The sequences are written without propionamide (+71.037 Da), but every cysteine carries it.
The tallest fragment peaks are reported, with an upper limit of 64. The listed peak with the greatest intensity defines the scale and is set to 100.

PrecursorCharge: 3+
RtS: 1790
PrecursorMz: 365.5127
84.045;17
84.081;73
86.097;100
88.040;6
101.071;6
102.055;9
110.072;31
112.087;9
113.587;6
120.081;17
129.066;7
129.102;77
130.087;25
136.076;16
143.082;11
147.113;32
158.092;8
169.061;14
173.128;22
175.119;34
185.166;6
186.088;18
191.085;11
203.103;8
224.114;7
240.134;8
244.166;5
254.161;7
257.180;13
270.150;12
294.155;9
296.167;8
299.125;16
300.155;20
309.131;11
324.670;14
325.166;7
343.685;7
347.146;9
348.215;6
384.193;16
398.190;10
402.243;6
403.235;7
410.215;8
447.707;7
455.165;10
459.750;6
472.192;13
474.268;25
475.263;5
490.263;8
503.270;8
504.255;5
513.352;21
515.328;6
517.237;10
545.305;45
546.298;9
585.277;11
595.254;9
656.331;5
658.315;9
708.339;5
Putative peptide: SIRGEDHPPS (confident, 99%)
Modifications: none | Chemical formula: C45H71N15O17 | Explained intensity: 25% | Bond coverage: 4 of 9 | Protein's organism: Homo sapiens | Precursor neutral mass: 1093.516 Da | Residues whose order the peaks leave open: S1-I2, R3-D6, P9-S10
Assignments: 203.103 y2, 300.155 y3, 447.707 y8^2+, 658.315 b6, 398.190 b7^2+, 88.040 y1-H2O, 173.128 a2, 84.045 immonium E-H2O, 86.097 immonium L/I, 102.055 immonium E, 110.072 immonium H, 112.087 immonium R-NH3

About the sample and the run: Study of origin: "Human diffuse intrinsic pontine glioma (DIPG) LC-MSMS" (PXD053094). The sample was sourced from Homo sapiens. Proteins were cut into peptides with trypsin. MS2 spectra: HCD, acquired on Q Exactive HF.